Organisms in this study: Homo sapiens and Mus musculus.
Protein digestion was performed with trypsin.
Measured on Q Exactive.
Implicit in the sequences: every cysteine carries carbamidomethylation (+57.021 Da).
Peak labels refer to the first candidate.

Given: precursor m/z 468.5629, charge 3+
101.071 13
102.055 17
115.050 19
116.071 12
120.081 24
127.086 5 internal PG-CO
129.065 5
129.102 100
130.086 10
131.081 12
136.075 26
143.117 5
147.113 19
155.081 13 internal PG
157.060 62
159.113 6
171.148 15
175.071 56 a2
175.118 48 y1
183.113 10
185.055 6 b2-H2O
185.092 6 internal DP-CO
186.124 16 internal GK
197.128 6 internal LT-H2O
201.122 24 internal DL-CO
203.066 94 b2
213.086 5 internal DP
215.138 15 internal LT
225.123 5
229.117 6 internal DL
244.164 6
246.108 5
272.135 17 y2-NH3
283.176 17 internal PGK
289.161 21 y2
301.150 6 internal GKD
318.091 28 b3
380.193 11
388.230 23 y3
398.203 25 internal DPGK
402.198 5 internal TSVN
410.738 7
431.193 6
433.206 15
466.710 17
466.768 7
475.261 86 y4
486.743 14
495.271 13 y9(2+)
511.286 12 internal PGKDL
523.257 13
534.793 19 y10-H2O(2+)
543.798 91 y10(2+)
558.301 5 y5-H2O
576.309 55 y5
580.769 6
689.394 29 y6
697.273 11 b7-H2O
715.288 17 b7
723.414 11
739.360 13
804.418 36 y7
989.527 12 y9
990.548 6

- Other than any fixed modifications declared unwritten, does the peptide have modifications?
  None to report.

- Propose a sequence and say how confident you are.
  SDDPGKDLTSVNR, confident

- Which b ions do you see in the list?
  b2, b3 and b7.